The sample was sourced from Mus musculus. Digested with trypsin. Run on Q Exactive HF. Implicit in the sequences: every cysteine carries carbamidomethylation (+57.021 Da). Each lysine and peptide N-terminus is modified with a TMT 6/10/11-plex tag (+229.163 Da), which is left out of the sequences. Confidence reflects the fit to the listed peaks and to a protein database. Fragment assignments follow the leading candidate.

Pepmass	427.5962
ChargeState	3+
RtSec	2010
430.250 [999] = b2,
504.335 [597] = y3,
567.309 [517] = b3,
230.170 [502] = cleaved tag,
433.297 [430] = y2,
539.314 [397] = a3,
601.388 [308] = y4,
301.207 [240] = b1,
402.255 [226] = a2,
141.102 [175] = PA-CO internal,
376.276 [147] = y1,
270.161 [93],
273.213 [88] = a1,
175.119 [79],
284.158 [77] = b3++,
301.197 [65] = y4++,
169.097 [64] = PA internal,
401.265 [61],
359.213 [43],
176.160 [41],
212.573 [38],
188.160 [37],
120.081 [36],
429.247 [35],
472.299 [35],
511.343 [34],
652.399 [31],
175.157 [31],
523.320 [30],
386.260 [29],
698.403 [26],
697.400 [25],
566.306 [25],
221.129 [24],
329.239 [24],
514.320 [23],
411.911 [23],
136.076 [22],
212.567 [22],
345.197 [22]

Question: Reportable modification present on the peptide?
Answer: No, nothing to report.

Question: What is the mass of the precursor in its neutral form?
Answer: Evaluating 3 × (m/z − 1.00728) gives 1279.767 Da.

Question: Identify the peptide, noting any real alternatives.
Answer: AEHIPAGK
Probability correct: 99%

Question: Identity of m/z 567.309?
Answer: You are looking at b3 at m/z 567.309, which corresponds to the first 3 residues (AEH), charge 1+.

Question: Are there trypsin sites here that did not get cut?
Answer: There are none.

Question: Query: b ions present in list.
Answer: b1, b2 and b3.

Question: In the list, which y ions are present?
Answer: y1, y2, y3 and y4.